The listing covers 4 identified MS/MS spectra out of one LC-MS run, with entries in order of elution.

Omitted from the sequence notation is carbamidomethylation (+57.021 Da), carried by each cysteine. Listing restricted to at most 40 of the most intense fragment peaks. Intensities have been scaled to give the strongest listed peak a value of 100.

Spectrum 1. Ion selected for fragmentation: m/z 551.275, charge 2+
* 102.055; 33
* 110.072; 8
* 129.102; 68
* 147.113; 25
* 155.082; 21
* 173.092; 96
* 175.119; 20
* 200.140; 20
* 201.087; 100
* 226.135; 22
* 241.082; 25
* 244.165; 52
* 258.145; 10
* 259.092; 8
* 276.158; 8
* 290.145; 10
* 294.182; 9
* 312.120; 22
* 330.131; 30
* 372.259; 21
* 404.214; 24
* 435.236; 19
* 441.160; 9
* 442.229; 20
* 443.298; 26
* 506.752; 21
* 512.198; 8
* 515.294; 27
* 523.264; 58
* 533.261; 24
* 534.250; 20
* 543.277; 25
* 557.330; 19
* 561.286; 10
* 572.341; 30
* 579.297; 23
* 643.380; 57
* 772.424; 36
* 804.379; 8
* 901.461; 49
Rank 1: AEEEAEAKPK, 99%
Mods: none
Formula: C46H76N12O19
Marked peaks: b2 at 201.087, a2 at 173.092, y1-H2O at 129.102, y6 at 643.380, y2 at 244.165, y8 at 901.461, y7 at 772.424, imm E at 102.055, b3 at 330.131, y5 at 572.341, y4 at 443.298, y1 at 147.113, int EE-H2O at 241.082, b3-H2O at 312.120, y9-H2O(2+) at 506.752, y3 at 372.259, y8-H2O(2+) at 442.229, int AK at 200.140, b4-H2O at 441.160, int EE at 259.092, b5-H2O at 512.198

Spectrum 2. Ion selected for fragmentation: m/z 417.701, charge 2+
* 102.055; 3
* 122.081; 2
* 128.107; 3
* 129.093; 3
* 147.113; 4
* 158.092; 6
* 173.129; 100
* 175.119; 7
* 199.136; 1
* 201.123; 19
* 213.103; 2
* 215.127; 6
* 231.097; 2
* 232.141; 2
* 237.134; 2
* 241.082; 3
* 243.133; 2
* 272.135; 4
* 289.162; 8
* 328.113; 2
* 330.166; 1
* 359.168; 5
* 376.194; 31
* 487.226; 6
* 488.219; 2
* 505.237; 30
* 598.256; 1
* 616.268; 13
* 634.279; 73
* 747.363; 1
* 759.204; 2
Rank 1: SLEENSR, 90%; or SLEESNR, 5%
Two adjacent residues could be the other way round.
Mods: none
Formula: C32H55N11O15
Marked peaks under the best match: a2 at 173.129, y5 at 634.279, y3 at 376.194, y4 at 505.237, b2 at 201.123, y5-H2O at 616.268, y1 at 175.119, y4-H2O at 487.226, y1-NH3 at 158.092, y3-NH3 at 359.168, imm E at 102.055, int LE at 243.133, y6 at 747.363, b3 at 330.166

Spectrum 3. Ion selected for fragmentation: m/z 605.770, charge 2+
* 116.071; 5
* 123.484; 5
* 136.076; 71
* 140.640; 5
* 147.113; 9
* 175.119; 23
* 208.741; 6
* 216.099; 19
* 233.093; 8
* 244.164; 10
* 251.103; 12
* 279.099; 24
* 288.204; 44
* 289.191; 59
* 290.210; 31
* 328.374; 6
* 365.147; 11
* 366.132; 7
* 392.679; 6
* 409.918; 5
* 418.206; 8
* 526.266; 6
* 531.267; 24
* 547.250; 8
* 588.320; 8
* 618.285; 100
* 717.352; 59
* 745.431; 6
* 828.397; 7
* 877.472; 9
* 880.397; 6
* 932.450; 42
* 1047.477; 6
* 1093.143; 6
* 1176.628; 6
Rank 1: YDSQVAEENR, 99%
Mods: none
Formula: C49H75N15O21
Marked peaks: y5 at 618.285, imm Y at 136.076, y6 at 717.352, y8 at 932.450, b2 at 279.099, y1 at 175.119, int SQ at 216.099, a2 at 251.103, y3 at 418.206, y4 at 547.250, b3 at 366.132, y7-NH3 at 828.397, y9 at 1047.477

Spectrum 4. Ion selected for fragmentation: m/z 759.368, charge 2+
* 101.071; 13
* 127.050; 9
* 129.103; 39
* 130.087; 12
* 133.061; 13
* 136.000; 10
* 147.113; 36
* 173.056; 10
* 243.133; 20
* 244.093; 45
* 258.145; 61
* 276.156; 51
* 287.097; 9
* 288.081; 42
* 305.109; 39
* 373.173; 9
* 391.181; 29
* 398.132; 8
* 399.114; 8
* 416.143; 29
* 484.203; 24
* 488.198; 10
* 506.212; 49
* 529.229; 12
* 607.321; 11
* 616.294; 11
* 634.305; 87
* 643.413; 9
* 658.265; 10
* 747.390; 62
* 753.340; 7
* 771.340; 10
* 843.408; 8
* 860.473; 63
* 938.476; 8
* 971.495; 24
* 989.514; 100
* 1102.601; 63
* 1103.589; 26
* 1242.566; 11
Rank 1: GDDQLELIKDDEK, 99%
Mods: none
Formula: C63H104N16O27
Marked peaks: y8 at 989.514, y5 at 634.305, y7 at 860.473, y9 at 1102.601, y6 at 747.390, y2-H2O at 258.145, y2 at 276.156, y4 at 506.212, int DQ at 244.093, b3 at 288.081, y1-H2O at 129.103, y1 at 147.113, y3 at 391.181, b4 at 416.143, y8-H2O at 971.495, int LE at 243.133, imm Q at 101.071, y1-NH3 at 130.087, b5 at 529.229, b11 at 1242.566, y10-NH3(2+) at 607.321, y5-H2O at 616.294, b6 at 658.265, b7 at 771.340, y4-H2O at 488.198, b2 at 173.056, y3-H2O at 373.173, b4-H2O at 398.132, b4-NH3 at 399.114, b7-H2O at 753.340

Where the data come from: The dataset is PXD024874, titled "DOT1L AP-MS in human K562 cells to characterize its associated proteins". Taxon: Homo sapiens. Experimental condition: strain: K562; material: nuclear extract; extract: co-immunoprecipitation. enzyme=trypsin. Instrument | Q Exactive.